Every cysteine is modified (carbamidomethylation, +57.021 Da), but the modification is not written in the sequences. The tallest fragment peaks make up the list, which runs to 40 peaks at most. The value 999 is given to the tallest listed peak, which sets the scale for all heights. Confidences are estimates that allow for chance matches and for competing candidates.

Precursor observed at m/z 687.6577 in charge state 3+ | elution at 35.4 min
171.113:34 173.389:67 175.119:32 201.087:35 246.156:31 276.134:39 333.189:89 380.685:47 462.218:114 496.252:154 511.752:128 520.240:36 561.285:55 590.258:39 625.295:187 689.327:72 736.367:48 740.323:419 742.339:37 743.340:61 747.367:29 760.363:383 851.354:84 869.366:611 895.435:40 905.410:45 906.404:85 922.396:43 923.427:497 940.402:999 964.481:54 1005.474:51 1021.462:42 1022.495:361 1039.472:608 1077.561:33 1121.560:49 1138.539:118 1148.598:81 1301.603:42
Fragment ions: y1 = 175.119, y2 = 246.156, y3 = 333.189, y4 = 496.252, y5 = 625.295, y6 = 740.323, y7 = 869.366, y8 = 940.402, y9 = 1039.472, y9(2+) = 520.240, y10 = 1138.539, y11 = 1301.603, b2 = 276.134, b5 = 590.258, b6 = 689.327, b7 = 760.363, b8 = 923.427, b9 = 1022.495, b10 = 1121.560, y7-18 = 851.354, y8-18 = 922.396, y9-18 = 1021.462, b7-17 = 743.340, b8-18 = 905.410, b8-17 = 906.404, b9-17 = 1005.474, a8 = 895.435, int VA = 171.113, int AE = 201.087
Putative IDs:
  FQGQEVAYVVAEDEYSAR, firm, 99%
Mods: none
Formula: C91H133N23O32
Theoretical neutral mass: 2059.9487 Da
Cleavages seen: 14 of 17
Protein match: Carbon monoxide dehydrogenase large chain (cutL2, A0A0D8FV27)
Taxon: Ferrimicrobium acidiphilum
Further peaks fit a co-eluting peptide: LIALDLGSM(+15.99)VAGAK (2+), giving y8 = 736.367, y10 = 964.481, y11 = 1077.561, y12 = 1148.598

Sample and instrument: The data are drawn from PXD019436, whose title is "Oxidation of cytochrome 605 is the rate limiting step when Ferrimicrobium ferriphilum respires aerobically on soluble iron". Material from Ferrimicrobium acidiphilum DSM 19497 was analysed. Sample conditions: run type: fraction series; strain: DSM 19497; material: cells; fraction: basic reverse phase fraction 05. Peptides were generated by digestion with trypsin. The measurements used Orbitrap Fusion as the mass spectrometer and HCD for fragmentation.